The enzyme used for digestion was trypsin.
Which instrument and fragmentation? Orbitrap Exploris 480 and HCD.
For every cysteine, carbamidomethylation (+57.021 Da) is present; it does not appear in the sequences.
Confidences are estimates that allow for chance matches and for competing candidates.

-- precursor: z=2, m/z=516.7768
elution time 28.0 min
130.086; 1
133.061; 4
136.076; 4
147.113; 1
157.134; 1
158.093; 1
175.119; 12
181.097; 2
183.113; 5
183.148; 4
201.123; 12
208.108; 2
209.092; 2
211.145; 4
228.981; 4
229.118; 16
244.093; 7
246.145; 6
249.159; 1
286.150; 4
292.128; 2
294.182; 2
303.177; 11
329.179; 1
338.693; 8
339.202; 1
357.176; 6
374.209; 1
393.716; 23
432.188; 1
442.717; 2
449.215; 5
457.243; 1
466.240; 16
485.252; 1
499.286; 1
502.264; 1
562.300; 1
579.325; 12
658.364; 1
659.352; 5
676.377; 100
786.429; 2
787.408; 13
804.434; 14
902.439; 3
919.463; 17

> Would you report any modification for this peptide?
Nope.

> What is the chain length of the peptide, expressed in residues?
8 residues.

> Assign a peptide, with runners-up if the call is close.
LDQPLYQR
Confidence: 0.99

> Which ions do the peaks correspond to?
  175.119 y1
  303.177 y2
  466.240 y3
  579.325 y4
  676.377 y5
  338.693 y5^2
  804.434 y6
  919.463 y7
  229.118 b2
  357.176 b3
  158.093 y1-NH3
  286.150 y2-NH3
  449.215 y3-NH3
  562.300 y4-NH3
  659.352 y5-NH3
  787.408 y6-NH3
  902.439 y7-NH3
  201.123 a2
  329.179 a3
  183.148 PL-CO internal
  211.145 PL internal
  244.093 DQ internal
  292.128 YQ internal
  339.202 QPL internal
  374.209 PLY internal
  502.264 QPLY internal
  136.076 immonium Y

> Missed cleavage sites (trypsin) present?
No site was missed.

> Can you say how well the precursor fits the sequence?
The computed m/z is 516.7773; the error is therefore -0.9 ppm.